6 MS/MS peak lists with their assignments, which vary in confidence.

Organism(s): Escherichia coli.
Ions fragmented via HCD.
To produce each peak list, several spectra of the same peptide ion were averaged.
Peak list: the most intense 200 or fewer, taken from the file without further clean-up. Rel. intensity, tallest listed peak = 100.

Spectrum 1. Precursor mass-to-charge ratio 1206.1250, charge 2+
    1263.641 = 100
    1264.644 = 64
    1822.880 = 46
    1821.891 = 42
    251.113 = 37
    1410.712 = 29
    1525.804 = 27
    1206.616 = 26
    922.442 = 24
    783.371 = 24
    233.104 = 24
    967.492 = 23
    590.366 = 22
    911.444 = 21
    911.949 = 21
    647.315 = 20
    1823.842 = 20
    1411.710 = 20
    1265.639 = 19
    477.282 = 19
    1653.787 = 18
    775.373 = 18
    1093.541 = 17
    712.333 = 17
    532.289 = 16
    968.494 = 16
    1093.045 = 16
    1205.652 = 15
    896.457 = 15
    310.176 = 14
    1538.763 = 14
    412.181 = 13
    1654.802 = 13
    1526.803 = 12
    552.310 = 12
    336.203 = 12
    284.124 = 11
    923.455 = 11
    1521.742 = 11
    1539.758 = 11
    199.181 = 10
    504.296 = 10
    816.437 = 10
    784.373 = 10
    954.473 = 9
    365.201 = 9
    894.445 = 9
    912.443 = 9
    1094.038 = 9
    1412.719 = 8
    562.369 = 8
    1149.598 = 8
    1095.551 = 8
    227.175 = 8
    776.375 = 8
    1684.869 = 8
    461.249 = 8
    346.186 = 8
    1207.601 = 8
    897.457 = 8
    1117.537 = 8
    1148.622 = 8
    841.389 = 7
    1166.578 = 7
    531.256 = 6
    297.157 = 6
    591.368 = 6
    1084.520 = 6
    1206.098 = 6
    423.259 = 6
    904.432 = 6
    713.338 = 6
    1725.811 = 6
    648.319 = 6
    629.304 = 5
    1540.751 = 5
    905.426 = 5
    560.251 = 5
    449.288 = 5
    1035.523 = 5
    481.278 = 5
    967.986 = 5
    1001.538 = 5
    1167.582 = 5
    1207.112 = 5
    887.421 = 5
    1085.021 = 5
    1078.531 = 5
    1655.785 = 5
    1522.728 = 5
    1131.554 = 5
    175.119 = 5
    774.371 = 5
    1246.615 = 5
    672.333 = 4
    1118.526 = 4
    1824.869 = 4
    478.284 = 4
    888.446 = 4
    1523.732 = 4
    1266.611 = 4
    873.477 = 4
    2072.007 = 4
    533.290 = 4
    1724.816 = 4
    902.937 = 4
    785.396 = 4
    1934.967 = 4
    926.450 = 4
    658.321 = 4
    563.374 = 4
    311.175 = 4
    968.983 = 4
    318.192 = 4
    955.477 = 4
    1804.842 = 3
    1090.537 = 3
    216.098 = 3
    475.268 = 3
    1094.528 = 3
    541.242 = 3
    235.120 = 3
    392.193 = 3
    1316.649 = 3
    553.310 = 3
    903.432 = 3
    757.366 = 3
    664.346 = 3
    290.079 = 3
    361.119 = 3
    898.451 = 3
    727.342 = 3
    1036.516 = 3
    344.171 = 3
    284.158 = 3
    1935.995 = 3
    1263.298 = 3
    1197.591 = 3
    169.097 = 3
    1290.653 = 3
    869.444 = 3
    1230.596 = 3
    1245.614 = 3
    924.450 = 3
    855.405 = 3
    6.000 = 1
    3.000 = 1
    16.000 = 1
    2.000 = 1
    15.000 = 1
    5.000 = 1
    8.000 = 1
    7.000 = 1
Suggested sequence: LLPH[Oxidation]IPADQFPAQALAC[Carbamidomethyl]ELYK, likely; or LLP[Oxidation]HIPADQFPAQALAC[Carbamidomethyl]ELYK, unlikely
Localization is not certain.
Source protein: Tryptophanase (tnaA, P0A853) | Residues: 367-387
Assigned peaks, assuming the first: int PA (169.097); a2 (199.181); b2 (227.175); int PH[Oxidation] (251.113); int PAD (284.124); int C[Carbamidomethyl]E (290.079); int PAQ (297.157); y2 (310.176); y2 isotope (311.175); int AC[Carbamidomethyl]E (361.119); int PADQ (412.181); y3 (423.259); a4 (449.288); int PH[Oxidation]IP (461.249); b4 (477.282); b4 isotope (478.284); int PAQAL (481.278); int PH[Oxidation]IPA (532.289); int PH[Oxidation]IPA isotope (533.290); y4 (552.310); y4 isotope (553.310); a5 (562.369); a5 isotope (563.374); b5 (590.366); b5 isotope (591.368); int PH[Oxidation]IPAD (647.315); int PH[Oxidation]IPAD isotope (648.319); y5 (712.333); y5 isotope (713.338); y6 (783.371); y6 isotope (784.373); b8 (873.477); y7 (896.457); y7 isotope (897.457); y7 2nd isotope (898.451); y16-NH3++ (902.937); y16-NH3++ isotope (903.432); y16++ (911.444); y16++ isotope (911.949); y16++ 2nd isotope (912.443); y8 (967.492); y8 isotope (968.494); b9 (1001.538); y18-H2O++ (1035.523); y9-NH3 (1078.531); y19-NH3++ (1084.520); y19-NH3++ isotope (1085.021); y19++ (1093.045); y19++ isotope (1093.541); y19++ 2nd isotope (1094.038); y19++ 3rd isotope (1094.528); y9 (1095.551); b10 (1148.622); y20++ (1149.598); y10 (1166.578); y10 isotope (1167.582); precursor-NH3++ (1197.591); y11-NH3 (1246.615); y11 (1263.641); y11 isotope (1264.644); y11 2nd isotope (1265.639); y12 (1410.712); y12 isotope (1411.710); y12 2nd isotope (1412.719); y13-NH3 (1521.742); y13-NH3 isotope (1522.728); y13-NH3 2nd isotope (1523.732); y13 (1538.763); y13 isotope (1539.758); y13 2nd isotope (1540.751); y14 (1653.787); y14 isotope (1654.802); y14 2nd isotope (1655.785); y15 (1724.816); y15 isotope (1725.811); y16-NH3 (1804.842); y16 (1821.891); y16 isotope (1822.880); y17 (1934.967); y17 isotope (1935.995)

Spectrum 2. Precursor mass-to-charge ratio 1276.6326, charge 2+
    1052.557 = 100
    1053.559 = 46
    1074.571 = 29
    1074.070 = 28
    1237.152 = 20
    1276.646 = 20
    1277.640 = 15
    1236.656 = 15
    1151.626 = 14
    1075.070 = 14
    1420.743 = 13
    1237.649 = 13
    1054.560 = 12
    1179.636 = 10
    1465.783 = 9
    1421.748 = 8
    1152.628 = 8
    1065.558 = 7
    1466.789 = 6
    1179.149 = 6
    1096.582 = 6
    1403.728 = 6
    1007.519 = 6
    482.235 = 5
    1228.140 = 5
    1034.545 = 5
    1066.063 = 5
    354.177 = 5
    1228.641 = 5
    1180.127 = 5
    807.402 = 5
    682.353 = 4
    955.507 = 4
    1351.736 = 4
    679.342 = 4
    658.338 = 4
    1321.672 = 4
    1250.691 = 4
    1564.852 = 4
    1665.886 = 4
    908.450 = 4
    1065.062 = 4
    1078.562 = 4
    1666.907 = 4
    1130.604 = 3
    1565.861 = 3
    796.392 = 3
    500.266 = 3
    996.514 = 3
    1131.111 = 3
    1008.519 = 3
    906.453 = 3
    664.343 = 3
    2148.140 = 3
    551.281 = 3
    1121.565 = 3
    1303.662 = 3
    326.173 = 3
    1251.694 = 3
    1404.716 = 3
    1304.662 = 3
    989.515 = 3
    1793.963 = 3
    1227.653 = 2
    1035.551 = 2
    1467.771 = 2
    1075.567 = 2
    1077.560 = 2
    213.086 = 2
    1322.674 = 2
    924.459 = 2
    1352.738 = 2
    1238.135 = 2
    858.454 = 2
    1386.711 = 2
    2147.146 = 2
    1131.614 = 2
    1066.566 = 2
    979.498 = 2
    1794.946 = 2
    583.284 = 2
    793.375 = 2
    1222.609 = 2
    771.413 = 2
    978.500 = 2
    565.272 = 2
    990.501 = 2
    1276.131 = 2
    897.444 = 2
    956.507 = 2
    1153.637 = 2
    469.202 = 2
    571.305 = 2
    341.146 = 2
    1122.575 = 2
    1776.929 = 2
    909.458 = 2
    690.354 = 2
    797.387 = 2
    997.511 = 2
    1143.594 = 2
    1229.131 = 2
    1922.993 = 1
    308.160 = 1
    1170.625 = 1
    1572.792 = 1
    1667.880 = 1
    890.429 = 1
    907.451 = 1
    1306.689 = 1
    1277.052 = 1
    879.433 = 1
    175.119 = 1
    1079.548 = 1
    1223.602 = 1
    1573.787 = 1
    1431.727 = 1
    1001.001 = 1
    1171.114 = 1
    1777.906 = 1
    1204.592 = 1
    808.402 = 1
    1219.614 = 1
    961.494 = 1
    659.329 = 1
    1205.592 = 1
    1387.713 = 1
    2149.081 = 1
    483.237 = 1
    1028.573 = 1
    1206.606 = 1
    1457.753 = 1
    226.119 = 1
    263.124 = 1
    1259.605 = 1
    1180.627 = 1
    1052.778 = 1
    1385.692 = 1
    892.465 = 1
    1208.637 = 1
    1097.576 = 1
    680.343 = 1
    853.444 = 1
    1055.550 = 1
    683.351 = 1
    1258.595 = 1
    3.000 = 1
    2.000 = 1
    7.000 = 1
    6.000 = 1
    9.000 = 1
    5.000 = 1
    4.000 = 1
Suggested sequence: DPLPGAQQTVNTVVPPSLSAHC[Phospho]LK, probable
Explained intensity: 19% | Source protein: Magnesium-transporting ATPase, P-type 1 (mgtA, P0ABB8) | Residues: 21-44
Assigned peaks: b2 (213.086); b3-H2O (308.160); b3 (326.173); b6 (551.281); b7 (679.342); b7 isotope (680.343); b8 (807.402); b8 isotope (808.402); b9-H2O (890.429); b9 (908.450); b9 isotope (909.458); b10-H2O (989.515); b10-NH3 (990.501); b10 (1007.519); b10 isotope (1008.519); b21++ (1055.550); b11 (1121.565); b11 isotope (1122.575); b12-H2O (1204.592); b12-H2O isotope (1205.592); b12-H2O 2nd isotope (1206.606); b12 (1222.609); b12 isotope (1223.602); precursor-H3PO4++ (1227.653); precursor-H3PO4++ isotope (1228.140); precursor-H3PO4++ 2nd isotope (1228.641); precursor-H3PO4++ 3rd isotope (1229.131); precursor++ (1276.646); b13-H2O (1303.662); b13-H2O isotope (1304.662); b13 (1321.672); b13 isotope (1322.674); b14-NH3 (1403.728); b14-NH3 isotope (1404.716); b14 (1420.743); b14 isotope (1421.748); y13 (1431.727)

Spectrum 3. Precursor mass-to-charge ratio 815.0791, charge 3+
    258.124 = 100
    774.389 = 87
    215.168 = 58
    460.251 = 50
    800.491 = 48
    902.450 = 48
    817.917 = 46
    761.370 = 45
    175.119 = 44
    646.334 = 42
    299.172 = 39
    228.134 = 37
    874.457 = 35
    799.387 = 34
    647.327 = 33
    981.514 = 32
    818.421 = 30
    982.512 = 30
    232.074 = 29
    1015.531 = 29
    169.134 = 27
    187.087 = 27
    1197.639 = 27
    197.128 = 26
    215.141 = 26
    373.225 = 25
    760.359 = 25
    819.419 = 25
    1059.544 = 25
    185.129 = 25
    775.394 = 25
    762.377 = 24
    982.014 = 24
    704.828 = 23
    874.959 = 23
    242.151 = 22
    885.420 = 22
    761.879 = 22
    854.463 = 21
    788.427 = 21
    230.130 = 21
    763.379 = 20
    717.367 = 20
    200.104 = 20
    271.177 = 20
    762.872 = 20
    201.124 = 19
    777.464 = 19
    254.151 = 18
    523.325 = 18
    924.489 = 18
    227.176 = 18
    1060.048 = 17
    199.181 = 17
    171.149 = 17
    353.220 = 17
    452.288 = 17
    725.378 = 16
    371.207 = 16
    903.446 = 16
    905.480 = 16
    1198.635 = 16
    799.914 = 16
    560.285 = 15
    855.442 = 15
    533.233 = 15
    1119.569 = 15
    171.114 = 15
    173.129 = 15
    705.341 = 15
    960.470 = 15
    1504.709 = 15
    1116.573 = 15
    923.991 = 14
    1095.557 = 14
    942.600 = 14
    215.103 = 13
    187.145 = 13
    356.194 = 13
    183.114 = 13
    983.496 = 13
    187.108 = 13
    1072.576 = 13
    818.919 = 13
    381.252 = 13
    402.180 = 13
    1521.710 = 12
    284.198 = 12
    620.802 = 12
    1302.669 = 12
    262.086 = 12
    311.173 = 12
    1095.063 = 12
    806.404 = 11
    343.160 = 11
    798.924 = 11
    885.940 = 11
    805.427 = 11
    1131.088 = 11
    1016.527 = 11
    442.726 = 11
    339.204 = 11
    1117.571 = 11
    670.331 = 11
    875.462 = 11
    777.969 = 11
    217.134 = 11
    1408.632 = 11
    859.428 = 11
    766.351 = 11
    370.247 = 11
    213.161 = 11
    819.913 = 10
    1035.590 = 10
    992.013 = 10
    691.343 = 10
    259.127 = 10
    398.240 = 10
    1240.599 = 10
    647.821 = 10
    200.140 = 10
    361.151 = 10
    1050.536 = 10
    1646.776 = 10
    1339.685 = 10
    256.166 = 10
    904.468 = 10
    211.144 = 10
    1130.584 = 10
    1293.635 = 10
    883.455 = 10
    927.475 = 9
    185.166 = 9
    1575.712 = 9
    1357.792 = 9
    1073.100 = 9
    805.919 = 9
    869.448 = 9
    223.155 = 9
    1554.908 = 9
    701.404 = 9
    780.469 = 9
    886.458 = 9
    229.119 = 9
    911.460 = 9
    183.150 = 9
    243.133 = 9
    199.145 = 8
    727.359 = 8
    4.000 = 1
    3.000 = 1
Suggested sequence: AWLPVLAAASDWM[Oxidation]LQGAWSPTR, likely; or AWLPVLAAASDW[Oxidation]MLQGAWSPTR, unlikely
Localization is not certain.
Assigned peaks, assuming the first: y1 (175.119); a2 (230.130); int LAA (256.166); b2 (258.124); b2 isotope (259.127); int VLA (284.198); int LQG (299.172); y3-NH3 (356.194); b3 (371.207); int PVLA (381.252); int GAWS (402.180); y8-H2O++ (442.726); int PVLAA (452.288); y4 (460.251); int PVLAAA (523.325); y5 (646.334); y5 isotope (647.327); y6 (717.367); y7 (774.389); y7 isotope (775.394); y8-NH3 (885.420); y8 (902.450); y8 isotope (903.446); y9 (1015.531); y9 isotope (1016.527)

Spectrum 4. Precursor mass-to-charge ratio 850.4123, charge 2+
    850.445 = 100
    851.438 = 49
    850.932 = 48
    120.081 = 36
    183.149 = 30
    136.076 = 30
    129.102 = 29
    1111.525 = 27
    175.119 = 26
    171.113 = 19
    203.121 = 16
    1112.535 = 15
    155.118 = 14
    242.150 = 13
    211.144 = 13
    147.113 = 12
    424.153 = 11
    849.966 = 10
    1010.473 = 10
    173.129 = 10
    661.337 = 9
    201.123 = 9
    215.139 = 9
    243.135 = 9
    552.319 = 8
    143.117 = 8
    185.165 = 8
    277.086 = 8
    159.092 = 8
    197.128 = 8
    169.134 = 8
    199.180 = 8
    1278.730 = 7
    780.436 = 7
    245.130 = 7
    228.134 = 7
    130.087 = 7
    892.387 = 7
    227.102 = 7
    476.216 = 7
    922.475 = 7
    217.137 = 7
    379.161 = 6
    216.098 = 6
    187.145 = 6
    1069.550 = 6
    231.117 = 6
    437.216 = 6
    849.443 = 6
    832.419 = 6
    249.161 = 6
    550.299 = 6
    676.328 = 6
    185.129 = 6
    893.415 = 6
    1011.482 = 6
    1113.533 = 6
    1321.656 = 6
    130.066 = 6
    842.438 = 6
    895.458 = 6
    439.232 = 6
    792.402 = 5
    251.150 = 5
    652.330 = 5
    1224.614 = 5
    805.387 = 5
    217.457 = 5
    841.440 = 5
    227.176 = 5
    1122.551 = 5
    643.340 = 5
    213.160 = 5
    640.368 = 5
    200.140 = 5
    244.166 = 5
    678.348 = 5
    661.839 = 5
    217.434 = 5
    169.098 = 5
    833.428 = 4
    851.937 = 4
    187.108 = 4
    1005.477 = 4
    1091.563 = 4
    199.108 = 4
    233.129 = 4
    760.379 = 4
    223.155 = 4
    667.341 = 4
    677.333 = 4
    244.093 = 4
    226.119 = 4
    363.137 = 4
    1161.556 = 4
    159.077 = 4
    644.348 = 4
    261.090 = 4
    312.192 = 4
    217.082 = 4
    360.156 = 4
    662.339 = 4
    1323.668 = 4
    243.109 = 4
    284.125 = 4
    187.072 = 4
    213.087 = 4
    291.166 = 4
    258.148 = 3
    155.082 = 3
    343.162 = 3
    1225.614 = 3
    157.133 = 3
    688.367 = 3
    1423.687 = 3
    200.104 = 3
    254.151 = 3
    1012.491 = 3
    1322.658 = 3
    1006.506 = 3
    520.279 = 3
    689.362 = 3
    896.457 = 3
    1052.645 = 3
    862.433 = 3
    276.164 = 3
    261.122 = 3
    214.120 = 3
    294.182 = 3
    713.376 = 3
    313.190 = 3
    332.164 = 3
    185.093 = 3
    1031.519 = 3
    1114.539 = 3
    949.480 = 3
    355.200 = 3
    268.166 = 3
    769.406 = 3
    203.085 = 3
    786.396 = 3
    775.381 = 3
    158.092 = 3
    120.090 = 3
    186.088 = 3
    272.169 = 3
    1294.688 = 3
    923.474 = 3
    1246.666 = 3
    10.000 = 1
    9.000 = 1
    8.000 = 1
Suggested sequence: LGY[Nitro]PITDDLDIYTR, confident
Explained intensity: 23% | Source protein: Outer membrane protein A (ompA, P0A910) | Residues: 104-117
Assigned peaks: immonium Y (136.076); a2 (143.117); y1-NH3 (158.092); b2 (171.113); y1 (175.119); y2 (276.164); int PIT-H2O (294.182); int PIT (312.192); int GY[Nitro]P (363.137); b3 (379.161); y3 (439.232); b4 (476.216); y4 (552.319); y11-H2O++ (652.330); y11++ (661.337); y11++ isotope (661.839); y11++ 2nd isotope (662.339); y5 (667.341); y6 (780.436); b7 (805.387); y7 (895.458); y7 isotope (896.457); y8 (1010.473); y8 isotope (1011.482); y8 2nd isotope (1012.491); y9 (1111.525); y9 isotope (1112.535); y9 2nd isotope (1113.533); y9 3rd isotope (1114.539); y10 (1224.614); y10 isotope (1225.614); y11 (1321.656); y11 isotope (1322.658); y11 2nd isotope (1323.668)

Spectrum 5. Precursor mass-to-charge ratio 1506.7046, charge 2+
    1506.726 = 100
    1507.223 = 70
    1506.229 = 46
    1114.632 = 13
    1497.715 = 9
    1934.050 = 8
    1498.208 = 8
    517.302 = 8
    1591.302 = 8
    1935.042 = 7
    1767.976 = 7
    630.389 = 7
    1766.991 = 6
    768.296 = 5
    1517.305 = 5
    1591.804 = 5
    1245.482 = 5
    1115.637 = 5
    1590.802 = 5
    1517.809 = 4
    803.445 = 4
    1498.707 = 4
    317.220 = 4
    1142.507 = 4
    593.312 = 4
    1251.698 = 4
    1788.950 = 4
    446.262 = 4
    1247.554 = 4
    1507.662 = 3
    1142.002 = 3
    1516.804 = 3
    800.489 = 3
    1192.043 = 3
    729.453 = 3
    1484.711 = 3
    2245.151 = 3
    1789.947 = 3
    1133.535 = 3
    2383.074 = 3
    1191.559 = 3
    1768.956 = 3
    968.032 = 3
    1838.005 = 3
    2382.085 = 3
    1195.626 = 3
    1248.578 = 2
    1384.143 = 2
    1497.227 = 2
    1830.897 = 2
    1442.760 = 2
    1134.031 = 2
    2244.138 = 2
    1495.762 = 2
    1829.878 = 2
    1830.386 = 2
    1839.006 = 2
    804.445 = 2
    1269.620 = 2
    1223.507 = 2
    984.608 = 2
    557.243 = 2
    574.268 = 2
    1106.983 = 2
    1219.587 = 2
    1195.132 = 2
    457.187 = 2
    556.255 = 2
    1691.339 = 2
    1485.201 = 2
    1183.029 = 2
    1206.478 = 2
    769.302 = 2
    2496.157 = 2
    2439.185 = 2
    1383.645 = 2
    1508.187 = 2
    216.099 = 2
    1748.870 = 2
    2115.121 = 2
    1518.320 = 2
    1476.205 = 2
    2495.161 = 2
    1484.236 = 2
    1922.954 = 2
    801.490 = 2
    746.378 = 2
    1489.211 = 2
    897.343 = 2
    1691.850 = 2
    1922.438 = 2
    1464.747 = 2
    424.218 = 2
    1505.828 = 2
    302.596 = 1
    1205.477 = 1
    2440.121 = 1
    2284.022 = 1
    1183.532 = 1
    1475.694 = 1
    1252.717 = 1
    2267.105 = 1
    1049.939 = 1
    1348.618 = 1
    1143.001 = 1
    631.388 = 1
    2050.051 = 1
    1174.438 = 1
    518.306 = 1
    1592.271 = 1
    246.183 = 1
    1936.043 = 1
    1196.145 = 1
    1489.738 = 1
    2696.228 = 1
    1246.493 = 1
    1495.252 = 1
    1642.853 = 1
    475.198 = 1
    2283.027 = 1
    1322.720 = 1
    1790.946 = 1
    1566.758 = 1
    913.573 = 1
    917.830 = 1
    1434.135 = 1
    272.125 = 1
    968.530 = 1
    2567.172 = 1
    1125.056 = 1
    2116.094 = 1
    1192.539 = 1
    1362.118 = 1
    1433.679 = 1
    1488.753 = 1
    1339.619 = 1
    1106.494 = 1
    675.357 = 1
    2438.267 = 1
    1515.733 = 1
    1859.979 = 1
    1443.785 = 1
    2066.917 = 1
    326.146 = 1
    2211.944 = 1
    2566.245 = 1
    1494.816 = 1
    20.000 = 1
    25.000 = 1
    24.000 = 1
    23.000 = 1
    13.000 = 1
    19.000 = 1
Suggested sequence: MNTAVGD[Phospho]EGGYAPNLGSNAEALAVIAEAVK, confident
Explained intensity: 48% | Source protein: Enolase (eno, P0A6P9) | Residues: 202-231
Assigned peaks: y2 (246.183); int AEA (272.125); y3 (317.220); y4 (446.262); y5 (517.302); y5 isotope (518.306); b6-H2O (556.255); b6-NH3 (557.243); b6 (574.268); y6 (630.389); y6 isotope (631.388); y7 (729.453); y8 (800.489); y8 isotope (801.490); y9 (913.573); y10 (984.608); y25++ (1248.578); y15 (1442.760); y15 isotope (1443.785); precursor-H2O++ (1497.715); precursor-H2O++ isotope (1498.208); precursor-H2O++ 2nd isotope (1498.707); precursor++ (1506.726); precursor++ isotope (1507.223); y18 (1766.991); y18 isotope (1767.976); y18 2nd isotope (1768.956); y19 (1838.005); y19 isotope (1839.006); y22 (2115.121); y22 isotope (2116.094); y23 (2244.138); y23 isotope (2245.151); y24 (2439.185); b26 (2567.172); b27 (2696.228)

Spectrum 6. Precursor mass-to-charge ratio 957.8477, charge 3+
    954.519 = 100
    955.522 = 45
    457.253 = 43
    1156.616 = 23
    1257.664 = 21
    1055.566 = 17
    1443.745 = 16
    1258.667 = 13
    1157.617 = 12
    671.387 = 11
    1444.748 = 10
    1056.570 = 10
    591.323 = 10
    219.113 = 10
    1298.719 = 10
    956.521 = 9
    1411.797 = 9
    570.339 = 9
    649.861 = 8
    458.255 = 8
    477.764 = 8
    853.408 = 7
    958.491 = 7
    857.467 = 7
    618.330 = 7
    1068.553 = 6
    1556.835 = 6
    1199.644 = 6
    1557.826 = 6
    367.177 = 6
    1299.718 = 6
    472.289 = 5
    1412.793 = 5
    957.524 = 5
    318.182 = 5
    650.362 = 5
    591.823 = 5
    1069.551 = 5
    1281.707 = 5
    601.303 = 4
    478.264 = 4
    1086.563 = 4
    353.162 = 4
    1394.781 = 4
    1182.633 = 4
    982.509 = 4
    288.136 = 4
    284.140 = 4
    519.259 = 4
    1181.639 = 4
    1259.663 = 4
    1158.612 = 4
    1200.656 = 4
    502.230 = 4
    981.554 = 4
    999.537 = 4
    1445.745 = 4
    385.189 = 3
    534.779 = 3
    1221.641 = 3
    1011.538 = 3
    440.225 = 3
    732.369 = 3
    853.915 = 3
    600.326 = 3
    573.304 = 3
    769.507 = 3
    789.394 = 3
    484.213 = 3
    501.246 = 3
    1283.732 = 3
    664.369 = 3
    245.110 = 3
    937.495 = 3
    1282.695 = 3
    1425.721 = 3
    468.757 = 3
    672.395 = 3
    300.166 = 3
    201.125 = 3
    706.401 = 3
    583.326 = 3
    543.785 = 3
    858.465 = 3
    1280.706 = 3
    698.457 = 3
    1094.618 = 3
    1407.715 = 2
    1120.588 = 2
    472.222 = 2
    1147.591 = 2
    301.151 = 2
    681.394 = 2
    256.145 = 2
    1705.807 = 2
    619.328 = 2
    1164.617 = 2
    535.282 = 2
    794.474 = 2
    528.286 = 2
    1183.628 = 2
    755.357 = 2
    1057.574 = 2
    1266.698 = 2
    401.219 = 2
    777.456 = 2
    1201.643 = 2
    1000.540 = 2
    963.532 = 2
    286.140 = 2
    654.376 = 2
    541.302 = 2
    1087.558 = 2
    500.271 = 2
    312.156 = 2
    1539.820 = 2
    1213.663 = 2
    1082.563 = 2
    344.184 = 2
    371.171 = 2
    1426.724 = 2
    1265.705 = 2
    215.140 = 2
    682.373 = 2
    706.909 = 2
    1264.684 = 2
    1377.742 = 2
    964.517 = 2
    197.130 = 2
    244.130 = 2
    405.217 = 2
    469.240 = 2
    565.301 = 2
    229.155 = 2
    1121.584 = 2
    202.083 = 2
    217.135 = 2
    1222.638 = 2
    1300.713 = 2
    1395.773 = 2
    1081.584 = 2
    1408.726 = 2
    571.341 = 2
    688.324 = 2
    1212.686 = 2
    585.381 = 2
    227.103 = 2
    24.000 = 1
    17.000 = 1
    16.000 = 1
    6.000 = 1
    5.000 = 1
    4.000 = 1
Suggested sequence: SGSPLVIGLGMGENFIAS[Oxidation]DQLALLPVTR, possible
Assigned peaks: y4 (472.289); b6 (541.302); y5 (585.381); b7 (654.376); y6 (698.457); y7 (769.507); y12-H2O (1281.707); y12-H2O isotope (1282.695); y13-H2O (1394.781); y13-H2O isotope (1395.773)